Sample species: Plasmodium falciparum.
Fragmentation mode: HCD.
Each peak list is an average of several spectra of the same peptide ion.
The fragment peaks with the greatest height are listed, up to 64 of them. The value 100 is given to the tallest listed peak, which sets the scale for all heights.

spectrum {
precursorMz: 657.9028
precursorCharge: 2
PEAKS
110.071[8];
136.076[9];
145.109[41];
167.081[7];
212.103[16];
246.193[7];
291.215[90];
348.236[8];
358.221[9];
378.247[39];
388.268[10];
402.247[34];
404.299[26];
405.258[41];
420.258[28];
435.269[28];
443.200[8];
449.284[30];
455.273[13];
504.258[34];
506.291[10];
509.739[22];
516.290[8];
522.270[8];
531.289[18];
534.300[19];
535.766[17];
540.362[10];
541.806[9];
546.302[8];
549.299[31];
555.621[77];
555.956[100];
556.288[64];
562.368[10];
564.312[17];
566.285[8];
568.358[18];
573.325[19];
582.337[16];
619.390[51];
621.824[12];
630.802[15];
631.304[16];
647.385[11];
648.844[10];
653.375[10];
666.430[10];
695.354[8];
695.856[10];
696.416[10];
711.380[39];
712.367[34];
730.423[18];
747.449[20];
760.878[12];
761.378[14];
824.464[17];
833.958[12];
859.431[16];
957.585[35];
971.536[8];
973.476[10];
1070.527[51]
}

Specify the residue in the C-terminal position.
Residue: lysine (K).

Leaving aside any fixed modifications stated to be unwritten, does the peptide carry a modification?
Yes. The peptide carries the following: an iTRAQ 4-plex tag on the N-terminus and an iTRAQ 4-plex tag on K10.

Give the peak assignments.
145.109: intact tag, 291.215: y_1, 358.221: b_2, 378.247: y_2, 449.284: y_3, 455.273: b_3, 540.362: a_4, 562.368: y_4, 568.358: b_4, 619.390: y_5, 696.416: b_5, 730.423: y_6-NH3, 747.449: y_6, 957.585: y_8

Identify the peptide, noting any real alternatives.
(itraq4)-VNPIQGLASK(itraq4)
Certainty: high, 99%
Lower-ranked matches: -

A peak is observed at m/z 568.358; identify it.
m/z 568.358, ion b_4, the first 4 residues (VNPI), charge 1+.

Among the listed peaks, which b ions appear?
b2, b3, b4 and b5.